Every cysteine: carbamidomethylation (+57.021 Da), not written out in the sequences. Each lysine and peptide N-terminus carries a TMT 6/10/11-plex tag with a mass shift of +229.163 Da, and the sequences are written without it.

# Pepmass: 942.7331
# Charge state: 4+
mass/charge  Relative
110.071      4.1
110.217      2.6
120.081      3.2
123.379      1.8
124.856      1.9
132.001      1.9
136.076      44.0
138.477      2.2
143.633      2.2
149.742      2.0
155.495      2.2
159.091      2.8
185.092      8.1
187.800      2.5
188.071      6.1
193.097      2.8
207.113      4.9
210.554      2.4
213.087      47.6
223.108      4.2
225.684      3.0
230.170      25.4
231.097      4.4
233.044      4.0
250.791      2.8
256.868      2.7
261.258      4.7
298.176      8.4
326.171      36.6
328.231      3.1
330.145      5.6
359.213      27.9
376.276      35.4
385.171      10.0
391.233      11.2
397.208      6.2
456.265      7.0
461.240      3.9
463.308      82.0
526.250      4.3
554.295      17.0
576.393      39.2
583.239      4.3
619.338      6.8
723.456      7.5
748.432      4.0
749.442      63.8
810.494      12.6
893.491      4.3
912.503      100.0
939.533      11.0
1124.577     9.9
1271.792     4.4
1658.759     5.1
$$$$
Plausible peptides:
- EPPPVYPDLAEVVGYQWSSPSEATESFLSK [probable, 90%]
Molecular formula: C168[13C]8H261N35[15N]2O54
Theoretical neutral mass: 3766.9024 Da
Precursor mass error: +0.2 ppm
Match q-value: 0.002
Source protein: Acyl-coenzyme A diphosphatase NUDT19 (NUDT19, A8MXV4)
Protein's organism: Homo sapiens
Neutral mass: 3766.903 Da
Order not fixed by the main ion series: P3-V5, P7-D8, L9-T24
Ions assigned:
ion	m/z
immonium F	120.081
immonium Y	136.076
immonium W	159.091
int SP	185.092
int PD	213.087
intact tag	230.170
int TE	231.097
int PDL	326.171
b1	359.213
y1	376.276
int PSEA	385.171
int PPPV	391.233
int PDLA	397.208
b2	456.265
y2	463.308
int PDLAE	526.250
int PPPVY	554.295
y3	576.393
y4	723.456
b5	749.442
y5	810.494
b6	912.503
y6	939.533
b8	1124.577

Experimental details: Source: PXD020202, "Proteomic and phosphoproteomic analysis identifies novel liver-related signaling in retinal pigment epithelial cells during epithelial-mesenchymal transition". The sample was obtained from Homo sapiens. The sample: strain: hiPSC-derived retinal pigment epithelium (from IMR-90 fibroblast iPSCs); material: cells. Proteins were subjected to digestion with trypsin. MS/MS acquired on Q Exactive. Charge deconvolution was applied to those fragments whose charge was readable.